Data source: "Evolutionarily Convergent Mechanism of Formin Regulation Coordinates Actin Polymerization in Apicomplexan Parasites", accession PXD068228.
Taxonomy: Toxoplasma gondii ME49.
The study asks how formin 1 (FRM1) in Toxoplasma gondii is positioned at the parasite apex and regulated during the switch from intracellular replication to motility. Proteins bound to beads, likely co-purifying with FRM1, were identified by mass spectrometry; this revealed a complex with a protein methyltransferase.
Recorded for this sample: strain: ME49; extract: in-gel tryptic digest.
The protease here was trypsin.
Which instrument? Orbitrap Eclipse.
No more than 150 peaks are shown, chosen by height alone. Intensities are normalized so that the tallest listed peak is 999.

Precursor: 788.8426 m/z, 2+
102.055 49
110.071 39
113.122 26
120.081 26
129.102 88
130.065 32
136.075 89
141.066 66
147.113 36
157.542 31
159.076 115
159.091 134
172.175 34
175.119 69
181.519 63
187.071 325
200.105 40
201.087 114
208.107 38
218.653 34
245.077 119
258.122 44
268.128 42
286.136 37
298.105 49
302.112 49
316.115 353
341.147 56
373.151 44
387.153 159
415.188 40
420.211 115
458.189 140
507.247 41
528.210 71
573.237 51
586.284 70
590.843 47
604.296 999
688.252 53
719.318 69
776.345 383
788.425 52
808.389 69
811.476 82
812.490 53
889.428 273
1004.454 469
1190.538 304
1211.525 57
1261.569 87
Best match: ADEAWDLGDPSTGDK [confident, 99%]
Formula: C66H97N17O28 | Calculated mass: 1575.6689 Da | Precursor mass error: +1.1 ppm | Share of listed intensity explained: 80% | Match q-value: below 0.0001 | Source protein: RFTS domain-containing protein (TGME49_228120, S8GFS8) | Protein positions: 1536-1550 | Organism: Toxoplasma gondii | Order not shown by the fragments: A1-D2, T12-D14
Matched peaks: 102.055 = imm E, 129.102 = y1-18, 147.113 = y1, 159.076 = a2, 159.091 = imm W, 187.071 = b2, 201.087 = internal-EA, 245.077 = internal-DE, 258.122 = internal-AW, 298.105 = b3-18, 302.112 = internal-WD, 316.115 = b3, 373.151 = internal-AWD, 387.153 = b4, 420.211 = y4, 458.189 = internal-PSTGD, 507.247 = y5, 573.237 = b5, 586.284 = y6-18, 604.296 = y6, 688.252 = b6, 719.318 = y7, 776.345 = y8, 889.428 = y9, 1004.454 = y10, 1190.538 = y11, 1261.569 = y12